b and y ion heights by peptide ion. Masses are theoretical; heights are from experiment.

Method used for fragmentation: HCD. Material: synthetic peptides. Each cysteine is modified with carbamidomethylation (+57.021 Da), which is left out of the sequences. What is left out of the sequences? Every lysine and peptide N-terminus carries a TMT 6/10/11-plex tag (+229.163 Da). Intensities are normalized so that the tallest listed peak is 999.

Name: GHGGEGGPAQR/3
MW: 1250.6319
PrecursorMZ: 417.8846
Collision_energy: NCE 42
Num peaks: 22
175.119 260 y1
212.629 999 b2++
236.137 130 y4++
241.140 350 b3++
269.650 260 b4++
287.192 270 b1
303.178 80 y2
334.172 50 b5++
362.682 80 b6++
374.215 260 y3
391.193 70 b7++
424.251 130 b2
471.267 160 y4
481.272 80 b3
528.289 90 y5
538.294 80 b4
585.310 240 y6
714.353 30 y7
724.358 20 b6
771.374 30 y8
781.379 30 b7
828.396 30 y9

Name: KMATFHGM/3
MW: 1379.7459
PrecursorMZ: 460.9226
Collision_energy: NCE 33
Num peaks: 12
150.058 50 y1
207.080 80 y2
294.218 20 b1++
344.139 70 y3
359.738 20 b2++
395.257 100 b3++
445.780 629 b4++
519.315 999 b5++
587.844 50 b6++
616.355 20 b7++
890.553 20 b4
1037.622 20 b5

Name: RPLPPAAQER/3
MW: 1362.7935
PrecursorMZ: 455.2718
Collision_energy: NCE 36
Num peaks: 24
175.119 390 y1
193.639 120 b1++
242.166 50 b2++
298.708 200 b3++
304.162 30 y2
336.177 130 y6++
347.234 370 b4++
384.704 290 y7++
386.271 70 b1
395.760 200 b5++
431.279 340 b6++
432.220 40 y3
466.798 290 b7++
483.324 30 b2
503.257 160 y4
530.827 220 b8++
574.294 290 y5
595.348 120 b9++
596.408 90 b3
671.347 999 y6
768.400 400 y7
861.551 50 b6
932.588 50 b7
978.537 130 y9